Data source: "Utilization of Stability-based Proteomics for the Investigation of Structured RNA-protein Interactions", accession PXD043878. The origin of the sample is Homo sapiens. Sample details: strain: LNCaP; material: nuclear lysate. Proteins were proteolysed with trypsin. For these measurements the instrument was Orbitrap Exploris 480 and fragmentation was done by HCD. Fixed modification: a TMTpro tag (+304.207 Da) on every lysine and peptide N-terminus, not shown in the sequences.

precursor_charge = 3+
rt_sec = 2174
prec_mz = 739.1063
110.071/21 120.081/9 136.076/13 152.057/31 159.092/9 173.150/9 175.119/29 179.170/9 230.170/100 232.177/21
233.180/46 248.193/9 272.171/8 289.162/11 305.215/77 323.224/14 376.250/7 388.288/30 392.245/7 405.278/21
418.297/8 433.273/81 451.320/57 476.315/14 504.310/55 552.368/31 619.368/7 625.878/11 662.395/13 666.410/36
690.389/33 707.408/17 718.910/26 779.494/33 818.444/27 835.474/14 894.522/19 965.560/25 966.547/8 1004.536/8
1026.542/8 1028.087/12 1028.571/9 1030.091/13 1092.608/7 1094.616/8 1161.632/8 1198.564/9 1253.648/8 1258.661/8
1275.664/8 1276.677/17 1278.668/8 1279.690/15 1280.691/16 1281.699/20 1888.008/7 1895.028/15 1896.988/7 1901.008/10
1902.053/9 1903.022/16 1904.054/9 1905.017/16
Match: QAWQKADINTK
Estimated confidence: very high, 99%
Elemental formula: C81[13C]21H166N20[15N]6O27
Calculated mass: 2214.2942 Da
Error: +1.3 ppm
Explained intensity: 45%
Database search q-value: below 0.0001
Protein's organism: Homo sapiens
Peaks accounted for: 159.092 immonium W | 305.215 tag ion | 405.278 a_1 | 433.273 b_1 | 451.320 y_1 | 476.315 a_2 | 504.310 b_2 | 552.368 y_2 | 625.878 b_5^2 | 662.395 a_3 | 666.410 y_3 | 690.389 b_3 | 718.910 b_7^2 | 779.494 y_4 | 818.444 b_4 | 894.522 y_5 | 965.560 y_6